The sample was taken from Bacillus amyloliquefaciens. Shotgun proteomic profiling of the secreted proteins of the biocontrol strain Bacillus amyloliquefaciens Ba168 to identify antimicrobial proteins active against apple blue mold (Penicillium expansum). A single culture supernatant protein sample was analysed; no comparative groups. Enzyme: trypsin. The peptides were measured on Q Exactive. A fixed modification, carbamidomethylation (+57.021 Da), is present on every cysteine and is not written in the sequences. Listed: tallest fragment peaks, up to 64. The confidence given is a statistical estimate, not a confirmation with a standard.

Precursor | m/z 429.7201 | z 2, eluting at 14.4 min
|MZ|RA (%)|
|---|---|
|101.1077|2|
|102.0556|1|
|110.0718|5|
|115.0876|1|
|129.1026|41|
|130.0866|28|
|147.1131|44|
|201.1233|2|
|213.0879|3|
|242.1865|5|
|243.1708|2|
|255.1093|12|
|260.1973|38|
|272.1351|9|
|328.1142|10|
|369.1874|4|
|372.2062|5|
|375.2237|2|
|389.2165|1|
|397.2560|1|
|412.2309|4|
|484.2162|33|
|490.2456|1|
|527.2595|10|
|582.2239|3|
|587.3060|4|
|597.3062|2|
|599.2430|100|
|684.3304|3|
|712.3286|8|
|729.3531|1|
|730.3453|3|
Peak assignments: 147.1131 is y1 +K, 260.1973 is y2 +L, 375.2237 is y3 +D, 490.2456 is y4 +D, 587.3060 is y5 +P, 372.2062 is y6++ +R, 272.1351 is b2 +DR, 369.1874 is b3 +P, 484.2162 is b4 +D, 599.2430 is b5 +D, 712.3286 is b6 +L, 129.1026 is y1-H2O, 130.0866 is y1-NH3, 242.1865 is y2-H2O, 243.1708 is y2-NH3, 255.1093 is b2-NH3, 582.2239 is b5-NH3, 684.3304 is a6, 213.0879 is int. PD, 328.1142 is int. PDD, 101.1077 is immonium K
Sequence: DRPDDLK
Estimated probability: 99%
Mass error: +1.6 ppm
Share of listed intensity explained: 92%
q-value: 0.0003
From protein: 5-methyltetrahydropteroyltriglutamate--homocysteine S-methyltransferase (PV946_07590, A0AAP3YDL8)
Protein positions: 239-245
Residues the ladder does not order: none